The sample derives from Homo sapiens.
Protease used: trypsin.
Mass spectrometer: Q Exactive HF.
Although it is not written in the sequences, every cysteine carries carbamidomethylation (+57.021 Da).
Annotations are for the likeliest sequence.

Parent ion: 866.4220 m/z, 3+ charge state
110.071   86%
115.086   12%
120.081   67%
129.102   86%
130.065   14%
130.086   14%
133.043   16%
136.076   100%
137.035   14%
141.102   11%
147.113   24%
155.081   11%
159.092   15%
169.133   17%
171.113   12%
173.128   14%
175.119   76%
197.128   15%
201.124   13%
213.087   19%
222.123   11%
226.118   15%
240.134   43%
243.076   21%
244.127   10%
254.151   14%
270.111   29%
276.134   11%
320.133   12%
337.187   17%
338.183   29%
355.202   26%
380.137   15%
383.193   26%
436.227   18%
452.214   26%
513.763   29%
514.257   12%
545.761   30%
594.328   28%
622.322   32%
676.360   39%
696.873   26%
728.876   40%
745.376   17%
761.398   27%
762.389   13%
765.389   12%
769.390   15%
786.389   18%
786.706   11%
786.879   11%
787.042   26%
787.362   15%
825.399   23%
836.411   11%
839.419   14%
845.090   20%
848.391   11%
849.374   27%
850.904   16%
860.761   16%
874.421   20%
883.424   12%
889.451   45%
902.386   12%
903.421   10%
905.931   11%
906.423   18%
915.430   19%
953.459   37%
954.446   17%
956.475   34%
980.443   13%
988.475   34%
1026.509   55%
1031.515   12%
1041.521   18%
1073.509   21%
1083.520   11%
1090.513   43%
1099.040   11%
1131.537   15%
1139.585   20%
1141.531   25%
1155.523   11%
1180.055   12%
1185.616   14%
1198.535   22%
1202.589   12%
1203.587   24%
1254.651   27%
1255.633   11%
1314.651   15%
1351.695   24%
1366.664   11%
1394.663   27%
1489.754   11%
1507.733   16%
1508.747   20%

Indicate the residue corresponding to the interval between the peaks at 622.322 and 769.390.
The peaks are 147.068 apart, matching phenylalanine (F) with residue mass 147.068.

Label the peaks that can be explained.
110.071 [imm(H)], 120.081 [imm(F)], 175.119 [y1], 222.123 [b2-H2O], 240.134 [b2], 254.151 [int(GPV)], 270.111 [int(PDG)], 337.187 [b3], 383.193 [int(PDGI)], 436.227 [y4], 452.214 [b4], 513.763 [y9-CH4SO²⁺], 545.761 [y9²⁺], 594.328 [a6], 622.322 [b6], 696.873 [y13-CH4SO²⁺], 728.876 [y13²⁺], 745.376 [b14-H2O²⁺], 761.398 [y7-CH4SO], 769.390 [b7], 786.389 [y14²⁺], 825.399 [y7], 845.090 [parent-CH4SO³⁺], 850.904 [y15²⁺], 860.761 [parent-NH3³⁺], 889.451 [y8-CH4SO], 905.931 [y16-H2O²⁺], 906.423 [y16-NH3²⁺], 953.459 [y8], 956.475 [y17-CH4SO²⁺], 988.475 [y17²⁺], 1026.509 [b9], 1041.521 [y19-CH4SO²⁺], 1073.509 [y19²⁺], 1090.513 [y9], 1141.531 [b10], 1198.535 [b11], 1203.587 [y10], 1366.664 [a13], 1394.663 [b13], 1489.754 [b14-H2O], 1507.733 [b14], 1508.747 [b14 M+1]

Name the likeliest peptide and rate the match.
(-17.03)-QKPDGIFQEDGPVIHQEM(+15.99)IGGFR, probability 0.99

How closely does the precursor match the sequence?
Calculated m/z 866.4200 implies an error of +2.4 ppm.

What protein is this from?
Complement C3 (C3, Q2UVX4, Bos taurus), residues 1111 to 1133.